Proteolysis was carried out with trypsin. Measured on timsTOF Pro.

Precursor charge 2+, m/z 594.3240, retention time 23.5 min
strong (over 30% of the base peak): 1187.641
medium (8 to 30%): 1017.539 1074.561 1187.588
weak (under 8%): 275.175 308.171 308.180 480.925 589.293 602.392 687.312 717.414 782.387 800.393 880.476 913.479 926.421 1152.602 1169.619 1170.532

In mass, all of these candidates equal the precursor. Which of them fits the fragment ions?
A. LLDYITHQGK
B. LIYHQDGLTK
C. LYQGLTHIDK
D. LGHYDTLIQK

D, peptide LGHYDTLIQK.

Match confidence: 0.99
Ions assigned: 275.175 = y2, 308.171 = b3, 602.392 = y5, 687.312 = b6, 717.414 = y6, 782.387 = b7-H2O, 800.393 = b7, 880.476 = y7, 913.479 = b8, 1017.539 = y8, 1074.561 = y9, 1187.641 = parent